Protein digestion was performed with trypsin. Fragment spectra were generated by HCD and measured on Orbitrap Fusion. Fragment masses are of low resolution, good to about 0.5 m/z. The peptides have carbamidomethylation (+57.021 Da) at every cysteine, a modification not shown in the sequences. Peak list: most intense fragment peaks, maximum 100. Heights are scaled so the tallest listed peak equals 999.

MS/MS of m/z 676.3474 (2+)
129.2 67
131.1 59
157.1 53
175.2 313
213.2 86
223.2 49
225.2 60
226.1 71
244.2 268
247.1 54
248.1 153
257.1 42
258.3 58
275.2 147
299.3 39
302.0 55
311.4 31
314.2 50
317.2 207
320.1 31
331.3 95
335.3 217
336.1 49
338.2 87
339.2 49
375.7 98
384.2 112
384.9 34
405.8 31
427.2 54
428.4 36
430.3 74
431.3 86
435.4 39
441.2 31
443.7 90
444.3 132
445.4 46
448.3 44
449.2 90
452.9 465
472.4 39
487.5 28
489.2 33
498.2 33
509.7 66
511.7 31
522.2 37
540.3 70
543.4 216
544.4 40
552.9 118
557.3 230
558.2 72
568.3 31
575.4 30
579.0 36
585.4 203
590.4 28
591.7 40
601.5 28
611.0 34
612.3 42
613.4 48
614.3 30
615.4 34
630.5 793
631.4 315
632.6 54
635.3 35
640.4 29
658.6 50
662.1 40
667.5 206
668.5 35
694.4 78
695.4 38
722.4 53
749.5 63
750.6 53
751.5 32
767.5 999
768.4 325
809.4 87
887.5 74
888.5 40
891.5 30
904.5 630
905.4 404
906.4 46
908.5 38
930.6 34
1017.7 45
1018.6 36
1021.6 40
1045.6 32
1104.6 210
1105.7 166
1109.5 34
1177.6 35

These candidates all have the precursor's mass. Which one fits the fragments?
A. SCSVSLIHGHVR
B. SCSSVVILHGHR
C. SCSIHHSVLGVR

Pick C, SCSIHHSVLGVR.

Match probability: 0.99
Assignments: {"y1+": 175.2, "y3+": 331.3, "y4+": 444.3, "y5+": 543.4, "y6+": 630.5, "y7+": 767.5, "y7++": 384.2, "y8+": 904.5, "y8++": 452.9, "y9+": 1017.7, "y10+": 1104.6, "y10++": 552.9, "b2+": 248.1, "b3+": 335.3, "b4+": 448.3, "b5+": 585.4, "b6+": 722.4, "b7+": 809.4, "b8+": 908.5, "b9+": 1021.6, "b11+": 1177.6, "y1-H2O+": 157.1, "y3-NH3+": 314.2, "y6-H2O+": 612.3, "y6-NH3+": 613.4, "y7-H2O+": 749.5, "y8-NH3+": 887.5, "b3-H2O+": 317.2, "b4-H2O+": 430.3, "a5+": 557.3, "a6+": 694.4, "p-H2O++": 667.5, "y4+ M+1": 445.4, "y5+ M+1": 544.4, "y6+ M+1": 631.4, "y7+ M+1": 768.4, "y8-NH3+ M+1": 888.5, "y8+ M+1": 905.4, "y9+ M+1": 1018.6, "y10+ M+1": 1105.7}